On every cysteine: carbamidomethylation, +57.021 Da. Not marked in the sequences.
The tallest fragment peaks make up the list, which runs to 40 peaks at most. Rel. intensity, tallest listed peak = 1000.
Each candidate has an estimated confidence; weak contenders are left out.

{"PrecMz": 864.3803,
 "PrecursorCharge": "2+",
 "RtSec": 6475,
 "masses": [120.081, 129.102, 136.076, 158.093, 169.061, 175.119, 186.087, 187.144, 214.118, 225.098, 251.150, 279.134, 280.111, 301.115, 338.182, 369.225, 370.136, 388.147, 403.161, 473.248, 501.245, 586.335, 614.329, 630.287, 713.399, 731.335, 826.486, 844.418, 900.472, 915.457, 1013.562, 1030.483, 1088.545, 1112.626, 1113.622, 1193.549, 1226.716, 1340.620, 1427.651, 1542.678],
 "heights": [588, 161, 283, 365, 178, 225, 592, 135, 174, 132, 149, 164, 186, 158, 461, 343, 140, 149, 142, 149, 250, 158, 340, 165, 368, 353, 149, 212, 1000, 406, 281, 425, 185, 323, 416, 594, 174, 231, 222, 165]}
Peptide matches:
* NADSFYDALTYEYR (99%)
Precursor error: -0.8 ppm
Explained intensity: 52%
Bond coverage: 11 of 13
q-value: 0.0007
Species: Nematostella vectensis
Annotated peaks: 120.081 F immonium, 136.076 Y immonium, 158.093 a2, 169.061 b2-NH3, 175.119 y1, 186.087 b2, 301.115 b3, 338.182 y2, 370.136 b4-H2O, 388.147 b4, 630.287 y4, 731.335 y5, 844.418 y6, 915.457 y7, 1030.483 y8, 1193.549 y9, 1340.620 y10, 1427.651 y11, 1542.678 y12

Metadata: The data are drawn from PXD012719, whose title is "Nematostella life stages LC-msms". The sample was taken from Nematostella vectensis. The peptides result from digestion with trypsin. Acquisition: HCD on Q Exactive.